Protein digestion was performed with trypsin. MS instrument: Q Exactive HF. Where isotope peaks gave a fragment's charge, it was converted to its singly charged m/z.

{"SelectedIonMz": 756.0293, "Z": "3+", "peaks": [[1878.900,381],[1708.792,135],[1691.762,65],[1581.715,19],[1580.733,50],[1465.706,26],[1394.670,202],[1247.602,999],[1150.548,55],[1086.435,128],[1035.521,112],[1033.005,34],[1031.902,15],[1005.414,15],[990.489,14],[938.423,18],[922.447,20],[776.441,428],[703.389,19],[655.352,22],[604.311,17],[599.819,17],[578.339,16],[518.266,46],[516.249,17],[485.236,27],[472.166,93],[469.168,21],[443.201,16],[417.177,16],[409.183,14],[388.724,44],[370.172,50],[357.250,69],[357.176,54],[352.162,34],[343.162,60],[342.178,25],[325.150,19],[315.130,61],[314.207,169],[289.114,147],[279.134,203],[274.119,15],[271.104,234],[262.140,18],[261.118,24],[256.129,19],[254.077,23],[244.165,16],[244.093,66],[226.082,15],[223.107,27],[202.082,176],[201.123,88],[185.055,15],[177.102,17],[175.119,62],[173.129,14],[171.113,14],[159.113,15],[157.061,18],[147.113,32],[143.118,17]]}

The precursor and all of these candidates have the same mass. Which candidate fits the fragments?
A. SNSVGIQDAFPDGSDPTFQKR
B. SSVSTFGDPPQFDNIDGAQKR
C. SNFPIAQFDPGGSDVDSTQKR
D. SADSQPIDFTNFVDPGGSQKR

Choice A (SNSVGIQDAFPDGSDPTFQKR).

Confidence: 99%
Peak annotations: y11 = 1247.602; y6 = 776.441; y17 = 1878.900; b3-H2O = 271.104; y12 = 1394.670; b2 = 202.082; b3 = 289.114; y15 = 1708.792; y9 = 1035.521; int(PDGSD) = 472.166; int(QD) = 244.093; y15-NH3 = 1691.762; y1 = 175.119; int(QDA) = 315.130; y10 = 1150.548; int(IQD) = 357.176; y14 = 1580.733; b4-H2O = 370.172; y9++ = 518.266; y6++ = 388.724; y19++ = 1033.005; y13 = 1465.706; a3 = 261.118; int(GI-CO) = 143.118; int(FPDG) = 417.177; y4 = 578.339; b2-NH3 = 185.055; int(GI) = 171.113